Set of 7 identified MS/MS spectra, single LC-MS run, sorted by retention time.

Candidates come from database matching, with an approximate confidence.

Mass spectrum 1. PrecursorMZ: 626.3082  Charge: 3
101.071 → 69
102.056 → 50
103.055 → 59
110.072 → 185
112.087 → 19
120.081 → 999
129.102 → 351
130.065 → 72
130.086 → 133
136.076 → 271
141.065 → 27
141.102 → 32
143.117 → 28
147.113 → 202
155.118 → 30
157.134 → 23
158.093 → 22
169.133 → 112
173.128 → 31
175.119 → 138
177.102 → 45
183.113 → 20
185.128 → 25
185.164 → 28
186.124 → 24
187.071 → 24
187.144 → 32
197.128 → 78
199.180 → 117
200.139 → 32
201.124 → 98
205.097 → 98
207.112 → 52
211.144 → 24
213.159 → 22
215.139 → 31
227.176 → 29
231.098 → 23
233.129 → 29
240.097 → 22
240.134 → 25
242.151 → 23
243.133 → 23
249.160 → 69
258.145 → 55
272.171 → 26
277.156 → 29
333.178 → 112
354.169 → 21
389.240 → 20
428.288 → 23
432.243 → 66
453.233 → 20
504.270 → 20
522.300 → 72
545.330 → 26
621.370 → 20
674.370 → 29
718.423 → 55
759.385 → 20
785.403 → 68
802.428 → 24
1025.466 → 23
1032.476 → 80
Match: FGM(ox)KPYTSFQELVGEK (highly likely, 90%)
Assigned peaks: 147.113 [y1]; 333.178 [y3]; 432.243 [y4]; 545.330 [y5]; 674.370 [y6]; 802.428 [y7]; 205.097 [b2]; 129.102 [y1-H2O]; 130.086 [y1-NH3]; 258.145 [y2-H2O]; 785.403 [y7-NH3]; 177.102 [a2]; 185.164 [int LV-CO]; 187.071 [int GE]; 213.159 [int LV]; 215.139 [int EL-CO]; 243.133 [int EL]; 101.071 [immonium Q]; 102.056 [immonium E]; 120.081 [immonium F]; 136.076 [immonium Y]

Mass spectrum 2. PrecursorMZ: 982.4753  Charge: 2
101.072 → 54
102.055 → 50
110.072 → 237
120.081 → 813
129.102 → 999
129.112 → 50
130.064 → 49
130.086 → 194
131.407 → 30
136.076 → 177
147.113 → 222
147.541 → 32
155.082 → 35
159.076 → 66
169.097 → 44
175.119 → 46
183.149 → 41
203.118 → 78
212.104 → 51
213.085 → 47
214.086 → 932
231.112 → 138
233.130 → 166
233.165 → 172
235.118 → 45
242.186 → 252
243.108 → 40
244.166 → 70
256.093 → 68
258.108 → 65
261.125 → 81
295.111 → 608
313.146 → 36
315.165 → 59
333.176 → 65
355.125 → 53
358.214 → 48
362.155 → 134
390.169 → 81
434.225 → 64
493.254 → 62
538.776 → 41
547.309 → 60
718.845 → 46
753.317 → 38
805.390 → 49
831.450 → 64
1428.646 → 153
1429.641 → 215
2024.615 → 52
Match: FM(ox)LKPYESFEELTGEK (highly likely, 90%)
Assigned peaks: 147.113 [y1]; 333.176 [y3]; 434.225 [y4]; 547.309 [y5]; 805.390 [y7]; 1428.646 [y12]; 295.111 [b2]; 129.102 [y1-H2O]; 130.086 [y1-NH3]; 315.165 [y3-H2O]; 231.112 [b2-CH4SO]; 102.055 [immonium E]; 120.081 [immonium F]; 136.076 [immonium Y]; 1429.641 [y12 13C]

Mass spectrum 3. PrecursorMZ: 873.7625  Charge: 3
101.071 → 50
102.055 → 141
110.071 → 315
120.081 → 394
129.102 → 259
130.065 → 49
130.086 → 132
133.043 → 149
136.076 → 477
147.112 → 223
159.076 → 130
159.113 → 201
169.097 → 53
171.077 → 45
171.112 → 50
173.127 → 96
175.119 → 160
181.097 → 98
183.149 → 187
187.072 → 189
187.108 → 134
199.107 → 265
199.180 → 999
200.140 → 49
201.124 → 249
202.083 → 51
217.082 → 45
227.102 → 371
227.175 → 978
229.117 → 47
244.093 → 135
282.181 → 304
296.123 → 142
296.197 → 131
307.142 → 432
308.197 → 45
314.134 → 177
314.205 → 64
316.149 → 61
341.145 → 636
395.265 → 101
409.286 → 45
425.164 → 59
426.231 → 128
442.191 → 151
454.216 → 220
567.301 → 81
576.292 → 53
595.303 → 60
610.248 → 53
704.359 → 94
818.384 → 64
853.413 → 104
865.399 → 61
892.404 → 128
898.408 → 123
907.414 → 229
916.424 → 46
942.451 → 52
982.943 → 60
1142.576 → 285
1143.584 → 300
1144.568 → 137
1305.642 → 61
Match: ILLSVEPTDQGC(cam)YPLNNHLFC(cam)K at M+1 (highly likely, 85%); alternatively another sequence or form (less likely, 15%)
Assigned peaks: 147.112 [y1]; 307.142 [y2]; 454.216 [y3]; 567.301 [y4]; 704.359 [y5]; 1142.576 [y9]; 1305.642 [y10]; 227.175 [b2]; 129.102 [y1-H2O]; 130.086 [y1-NH3]; 409.286 [b4-H2O]; 199.180 [a2]; 159.113 [int SV-CO]; 169.097 [int SV-H2O]; 171.112 [int PT-CO]; 173.127 [int LS-CO]; 181.097 [int PT-H2O]; 187.108 [int SV]; 199.107 [int PT]; 201.124 [int LS]; 217.082 [int TD]; 227.102 [int EP]; 229.117 [int VE]; 244.093 [int DQ]; 296.123 [int PTD-H2O]; 296.197 [int LLS-H2O]; 314.134 [int PTD]; 314.205 [int LLS]; 316.149 [int SVE]; 442.191 [int PTDQ]; 576.292 [int PLNNH]; 101.071 [immonium Q]; 102.055 [immonium E]; 110.071 [immonium H]; 120.081 [immonium F]; 133.043 [immonium C(cam)]; 136.076 [immonium Y]; 1143.584 [y9 13C]

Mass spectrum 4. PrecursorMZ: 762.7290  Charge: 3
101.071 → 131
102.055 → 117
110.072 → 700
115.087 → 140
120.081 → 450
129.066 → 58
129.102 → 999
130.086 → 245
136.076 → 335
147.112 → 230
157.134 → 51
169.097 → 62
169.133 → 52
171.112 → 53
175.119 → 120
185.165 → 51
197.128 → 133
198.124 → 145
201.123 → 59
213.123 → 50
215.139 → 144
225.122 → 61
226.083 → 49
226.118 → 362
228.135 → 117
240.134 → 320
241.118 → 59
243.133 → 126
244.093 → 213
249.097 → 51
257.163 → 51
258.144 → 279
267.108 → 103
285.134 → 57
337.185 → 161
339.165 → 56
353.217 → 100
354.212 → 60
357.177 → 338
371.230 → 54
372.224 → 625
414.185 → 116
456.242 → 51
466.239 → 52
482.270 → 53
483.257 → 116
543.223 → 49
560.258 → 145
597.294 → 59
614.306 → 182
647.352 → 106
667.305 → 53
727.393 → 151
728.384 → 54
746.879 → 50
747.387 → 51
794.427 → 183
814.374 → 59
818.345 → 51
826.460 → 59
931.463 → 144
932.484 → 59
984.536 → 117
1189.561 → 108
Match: KELNELVSAIEEHFFQPQK (almost certain, 99%)
Assigned peaks: 147.112 [y1]; 372.224 [y3]; 647.352 [y5]; 794.427 [y6]; 931.463 [y7]; 466.239 [y7(2+)]; 1189.561 [y9]; 258.144 [b2]; 371.230 [b3]; 614.306 [b5]; 727.393 [b6]; 826.460 [b7]; 984.536 [b9]; 746.879 [b13(2+)]; 129.102 [y1-H2O]; 130.086 [y1-NH3]; 354.212 [y3-H2O]; 482.270 [y4-H2O]; 483.257 [y4-NH3]; 240.134 [b2-H2O]; 241.118 [b2-NH3]; 353.217 [b3-H2O]; 597.294 [b5-NH3]; 198.124 [int QP-CO]; 215.139 [int EL-CO]; 225.122 [int EL-H2O]; 226.083 [int NE-H2O]; 226.118 [int QP]; 228.135 [int LN]; 243.133 [int EL]; 244.093 [int NE]; 249.097 [int EH-H2O]; 267.108 [int EH]; 285.134 [int HF]; 339.165 [int ELN-H2O]; 357.177 [int ELN]; 456.242 [int NELV]; 560.258 [int HFFQ]; 101.071 [immonium Q]; 102.055 [immonium E]; 110.072 [immonium H]; 120.081 [immonium F]; 747.387 [b13(2+) 13C]

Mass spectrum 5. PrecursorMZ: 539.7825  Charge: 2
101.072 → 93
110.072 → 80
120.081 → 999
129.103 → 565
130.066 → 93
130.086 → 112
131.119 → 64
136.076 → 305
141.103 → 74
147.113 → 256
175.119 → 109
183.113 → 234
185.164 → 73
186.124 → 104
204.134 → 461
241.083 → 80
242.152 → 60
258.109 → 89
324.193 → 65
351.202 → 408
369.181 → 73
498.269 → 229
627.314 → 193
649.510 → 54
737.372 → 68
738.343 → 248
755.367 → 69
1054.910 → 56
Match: (pyro)-QVIQEFFGK (almost certain, 99%)
Assigned peaks: 147.113 [y1]; 204.134 [y2]; 351.202 [y3]; 498.269 [y4]; 627.314 [y5]; 755.367 [y6]; 324.193 [b3]; 129.103 [y1-H2O]; 130.086 [y1-NH3]; 186.124 [y2-H2O]; 737.372 [y6-H2O]; 738.343 [y6-NH3]; 369.181 [y6-H2O(2+)]; 183.113 [a2]; 242.152 [int IQ]; 258.109 [int QE]; 101.072 [immonium Q]; 120.081 [immonium F]

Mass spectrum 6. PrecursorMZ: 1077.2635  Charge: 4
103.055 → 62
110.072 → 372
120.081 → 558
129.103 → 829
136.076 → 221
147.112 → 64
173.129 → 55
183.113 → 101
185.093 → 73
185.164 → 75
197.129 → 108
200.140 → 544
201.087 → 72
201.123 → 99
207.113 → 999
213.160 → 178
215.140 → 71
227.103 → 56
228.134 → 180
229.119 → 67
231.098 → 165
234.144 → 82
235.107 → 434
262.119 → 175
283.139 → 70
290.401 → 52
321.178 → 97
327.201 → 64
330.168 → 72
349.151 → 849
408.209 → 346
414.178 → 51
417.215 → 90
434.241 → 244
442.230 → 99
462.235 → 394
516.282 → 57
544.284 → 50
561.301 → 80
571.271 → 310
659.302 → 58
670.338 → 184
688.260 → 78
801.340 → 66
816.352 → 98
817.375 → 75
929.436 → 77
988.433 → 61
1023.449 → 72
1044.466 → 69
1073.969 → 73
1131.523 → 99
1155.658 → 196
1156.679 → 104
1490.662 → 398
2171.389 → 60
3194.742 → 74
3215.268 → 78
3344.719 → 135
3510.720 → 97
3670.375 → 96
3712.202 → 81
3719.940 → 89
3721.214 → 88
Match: SFNIVDIKPANM(ox)EELTEVITAAEFHPNSC(cam)NTFVYSSSK (highly likely, 90%)
Assigned peaks: 147.112 [y1]; 234.144 [y2]; 321.178 [y3]; 408.209 [y4]; 571.271 [y5]; 670.338 [y6]; 1490.662 [y13]; 1023.449 [y18(2+)]; 1073.969 [y19(2+)]; 235.107 [b2]; 349.151 [b3]; 462.235 [b4]; 561.301 [b5]; 129.103 [y1-H2O]; 544.284 [b5-NH3]; 659.302 [b6-NH3]; 207.113 [a2]; 434.241 [a4]; 185.164 [int IV-CO]; 197.129 [int LT-H2O]; 200.140 [int NI-CO]; 201.087 [int AE]; 201.123 [int DI-CO]; 213.160 [int IV]; 215.140 [int LT]; 228.134 [int NI]; 229.119 [int DI]; 231.098 [int TE]; 262.119 [int FN]; 283.139 [int PAN]; 327.201 [int NIV]; 330.168 [int TEV]; 414.178 [int EFH]; 442.230 [int NIVD]; 688.260 [int PANM(ox)EE]; 110.072 [immonium H]; 120.081 [immonium F]; 136.076 [immonium Y]

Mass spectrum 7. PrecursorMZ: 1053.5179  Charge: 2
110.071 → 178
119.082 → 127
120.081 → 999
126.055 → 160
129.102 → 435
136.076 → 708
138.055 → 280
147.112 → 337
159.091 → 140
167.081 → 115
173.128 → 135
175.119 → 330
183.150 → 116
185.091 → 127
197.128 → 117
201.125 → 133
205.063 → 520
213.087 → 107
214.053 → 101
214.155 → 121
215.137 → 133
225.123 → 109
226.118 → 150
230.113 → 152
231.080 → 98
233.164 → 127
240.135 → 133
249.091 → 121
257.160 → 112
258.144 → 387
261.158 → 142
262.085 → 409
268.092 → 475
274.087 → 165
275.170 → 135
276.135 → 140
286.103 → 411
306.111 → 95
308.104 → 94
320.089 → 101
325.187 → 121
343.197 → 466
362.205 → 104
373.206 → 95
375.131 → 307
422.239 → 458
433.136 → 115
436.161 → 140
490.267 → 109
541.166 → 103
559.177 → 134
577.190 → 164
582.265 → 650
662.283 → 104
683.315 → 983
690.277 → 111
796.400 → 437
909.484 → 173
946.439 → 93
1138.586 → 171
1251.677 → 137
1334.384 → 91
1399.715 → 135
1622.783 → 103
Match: DSTM(ox)GSIFITQLITC(cam)FQK (almost certain, 99%)
Assigned peaks: 147.112 [y1]; 275.170 [y2]; 422.239 [y3]; 582.265 [y4]; 683.315 [y5]; 796.400 [y6]; 909.484 [y7]; 1138.586 [y9]; 1251.677 [y10]; 129.102 [y1-H2O]; 257.160 [y2-H2O]; 258.144 [y2-NH3]; 286.103 [b3-H2O]; 433.136 [b4-H2O]; 577.190 [b6-H2O]; 690.277 [b7-H2O]; 306.111 [int TM(ox)G]; 325.187 [int ITQ-H2O]; 343.197 [int ITQ]; 362.205 [int FIT]; 436.161 [int C(cam)FQ]; 490.267 [int FITQ]; 120.081 [immonium F]

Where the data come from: This one is from Homo sapiens. Sample conditions: strain: HUVEC (primary human umbilical vein endothelial cells); material: endothelial cells; treatment: interleukin 1-beta; extract: cytoplasmic fraction; method: Q Exactive, data-dependent acquisition, label-free. The sample was digested using trypsin. Fragmentation used: HCD.